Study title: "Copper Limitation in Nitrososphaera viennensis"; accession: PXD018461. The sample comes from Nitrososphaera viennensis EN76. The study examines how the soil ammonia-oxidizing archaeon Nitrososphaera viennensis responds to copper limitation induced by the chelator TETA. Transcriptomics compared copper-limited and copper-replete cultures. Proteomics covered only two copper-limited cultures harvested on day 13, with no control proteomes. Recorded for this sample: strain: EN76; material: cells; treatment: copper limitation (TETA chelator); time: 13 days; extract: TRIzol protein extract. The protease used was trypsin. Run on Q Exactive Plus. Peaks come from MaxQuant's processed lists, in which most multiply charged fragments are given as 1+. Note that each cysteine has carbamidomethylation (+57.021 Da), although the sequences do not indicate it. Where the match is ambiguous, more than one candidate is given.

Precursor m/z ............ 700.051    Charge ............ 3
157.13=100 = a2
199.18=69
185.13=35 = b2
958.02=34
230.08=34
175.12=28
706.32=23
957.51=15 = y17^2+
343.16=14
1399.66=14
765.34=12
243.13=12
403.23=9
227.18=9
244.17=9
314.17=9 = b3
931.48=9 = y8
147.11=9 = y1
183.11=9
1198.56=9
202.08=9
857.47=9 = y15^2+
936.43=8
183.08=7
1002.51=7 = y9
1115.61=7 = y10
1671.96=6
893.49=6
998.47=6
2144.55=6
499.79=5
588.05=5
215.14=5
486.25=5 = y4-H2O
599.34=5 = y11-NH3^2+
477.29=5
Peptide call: ALEAEIEKVLAGQNKEVEK, very likely, 90%
Elemental formula: C91H156N24O32
Theoretical neutral mass: 2097.1317 Da
Explained intensity: 37%
Source protein: Uncharacterized protein (NVIE_028410, A0A060HPP9)
Position in protein: 73-91